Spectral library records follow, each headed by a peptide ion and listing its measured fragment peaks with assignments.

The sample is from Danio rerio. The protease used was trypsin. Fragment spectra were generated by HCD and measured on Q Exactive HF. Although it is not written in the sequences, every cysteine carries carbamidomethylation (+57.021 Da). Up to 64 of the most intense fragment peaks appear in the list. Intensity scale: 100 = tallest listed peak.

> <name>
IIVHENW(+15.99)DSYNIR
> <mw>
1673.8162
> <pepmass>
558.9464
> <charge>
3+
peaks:
	110.072|39 = H immonium
	120.081|26
	129.103|60
	130.067|10
	130.087|19
	136.076|73 = Y immonium
	143.118|11
	146.061|8
	147.113|33
	159.091|10 = W immonium
	159.114|11
	171.113|8
	171.150|56
	173.129|18
	175.087|33
	175.120|32 = y1
	183.151|15
	197.129|9
	199.145|28
	199.181|64 = a2
	200.140|9
	201.124|31
	215.141|10
	221.104|13
	227.177|18 = b2
	229.119|41
	237.136|33
	242.151|19
	258.146|8
	267.111|9
	297.120|18
	301.432|12
	331.170|21
	342.202|31
	349.151|19
	366.179|11 = internal VHE
	402.249|23 = y3
	432.188|20
	473.767|17
	500.759|14
	501.259|15
	545.272|10
	550.277|9
	564.276|10
	565.314|30 = y4
	592.342|8 = b5
	630.212|10
	652.341|51 = y5
	661.333|100
	663.329|10
	666.788|14 = y10-NH3²⁺
	675.303|19 = y10²⁺
	706.384|16 = b6
	717.417|17
	745.450|30
	767.366|38 = y6
	797.323|13
	876.440|9
	887.512|15
	888.502|17
	890.502|18
	918.495|75
	1083.483|18 = y8
	1212.527|23 = y9
//
Conf.: 90%

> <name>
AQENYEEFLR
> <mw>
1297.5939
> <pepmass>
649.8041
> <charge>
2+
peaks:
	110.072|55
	120.081|70 = F immonium
	129.102|37
	130.087|17
	136.076|44 = Y immonium
	147.113|26
	159.092|10
	171.113|15
	171.149|35
	173.129|29
	175.120|39 = y1
	183.077|37 = b2-NH3
	187.144|77
	199.145|21
	200.104|56 = b2
	200.137|10
	201.125|17
	215.139|41
	223.109|10
	237.135|13
	249.160|13
	257.170|10
	260.197|14
	261.972|12
	269.164|10
	288.203|17 = y2
	301.449|23
	305.133|14
	306.119|12
	323.145|51
	329.147|13 = b3
	363.209|17
	402.205|11
	422.217|42
	432.716|12
	435.272|16 = y3
	464.260|20
	476.250|12
	535.301|26
	545.273|13
	564.315|20 = y4
	567.762|10
	604.315|15
	605.279|13 = y9-H2O²⁺
	621.351|14
	632.320|15
	664.383|11
	693.357|43 = y5
	694.352|15
	772.369|15
	856.423|32 = y6
	857.416|13
	863.424|12
	864.428|29
	887.396|18
	935.463|13
	936.475|18
	953.452|10
	970.470|47 = y7
	971.461|14
	1081.490|19 = y8-H2O
	1083.522|29
	1099.510|100 = y8
	1210.548|10 = y9-NH3
//
Conf.: 99%

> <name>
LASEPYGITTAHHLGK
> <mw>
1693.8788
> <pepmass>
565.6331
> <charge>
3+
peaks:
	110.072|6 = H immonium
	120.081|8
	129.103|24 = y1-H2O
	136.076|8 = Y immonium
	147.114|8 = y1
	157.134|69 = a2
	159.114|6 = y3²⁺
	169.098|6
	178.054|5
	185.129|52 = b2
	187.108|6 = y2-NH3
	189.088|12 = internal SE-CO
	199.072|8 = internal SE-H2O
	200.141|6
	204.135|19 = y2
	215.140|19 = internal IT
	217.082|14 = internal SE
	233.129|24 = internal PY-CO
	240.134|24
	254.152|8 = b3-H2O
	257.162|5
	258.145|10
	261.124|14 = internal PY
	272.162|11 = b3
	301.454|6
	317.220|10 = y3
	318.145|19 = internal PYG
	343.235|12
	371.231|6
	383.196|5 = b4-H2O
	401.211|6
	403.236|12
	431.230|9 = internal PYGI
	432.238|10
	436.274|6
	454.279|12 = y4
	514.267|5
	517.792|9 = y10²⁺
	532.285|5
	544.315|5
	591.338|10 = y5
	599.326|12 = y11²⁺
	620.831|10
	638.846|13 = y12-H2O²⁺
	645.359|10
	646.361|13
	647.850|100 = y12²⁺
	661.344|5
	662.375|12 = y6
	703.368|10 = y13-H2O²⁺
	755.889|12 = y14²⁺
	758.450|10
	759.445|18
	763.428|13 = y7
	791.411|7 = y15²⁺
	841.419|5
	864.470|41 = y8
	872.536|5
	943.580|5
	977.553|6 = y9
	1030.588|7
	1034.577|37 = y10
	1197.640|14 = y11
	1294.690|10 = y12
//
Conf.: 99%

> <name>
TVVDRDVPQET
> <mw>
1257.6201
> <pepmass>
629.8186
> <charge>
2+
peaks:
	115.087|6
	120.066|11 = y1
	120.081|7
	129.103|26
	130.086|8
	136.076|18
	147.113|12
	151.051|25
	173.129|70 = a2
	175.119|17
	185.165|62
	187.108|23
	199.108|9
	201.124|39 = b2
	213.070|36
	213.160|34
	215.103|11
	226.119|45
	231.098|34 = y2-H2O
	243.135|7
	301.428|6
	314.208|5
	329.193|55
	341.172|6
	355.162|22 = internal PQE
	415.162|5
	428.264|8
	456.218|6 = y4-H2O
	457.191|12 = y4-NH3
	474.219|39 = y4
	480.276|24
	515.310|7
	516.289|16
	531.312|7
	531.655|10
	552.649|19
	552.983|16
	553.319|8 = b5-H2O
	578.329|9
	588.295|19
	598.271|11
	612.322|8
	614.295|8
	620.803|6 = precursor-H2O²⁺
	621.802|6
	646.377|6
	670.353|12
	685.439|12
	686.344|37 = b6
	717.340|13
	745.446|19
	753.396|7
	757.423|34 = a7
	785.418|100 = b7
	804.369|21
	844.427|11 = y7
	918.412|34
	939.454|13
	1010.522|28 = b9
	1029.433|7
	1030.424|9
	1047.453|48
	1058.518|37 = y9
	1160.544|7
//
Conf.: 99%

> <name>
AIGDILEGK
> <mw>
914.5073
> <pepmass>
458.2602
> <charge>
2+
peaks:
	110.072|4
	120.081|10
	128.107|3
	129.103|11 = y1-H2O
	130.087|4 = y1-NH3
	136.076|3
	147.113|5 = y1
	157.122|2
	157.134|100 = a2
	171.114|3 = internal IG
	175.119|5
	183.114|3
	185.129|19 = b2
	187.145|5
	193.725|2
	200.140|6
	201.123|3
	204.135|16 = y2
	212.903|20
	228.133|3
	242.153|2 = b3
	243.134|3 = internal LE
	258.147|2
	271.168|2 = y5-H2O²⁺
	286.139|15 = internal IGD
	301.435|4
	315.167|10 = y3-H2O
	333.176|12 = y3
	350.575|2
	357.174|4 = b4
	359.165|2
	371.231|2
	399.227|5 = internal IGDI
	446.262|10 = y4
	500.274|3
	514.256|2
	528.265|4
	559.346|11 = y5
	572.355|3
	573.360|4
	674.373|5 = y6
	688.389|3
	731.395|77 = y7
//
Conf.: 99%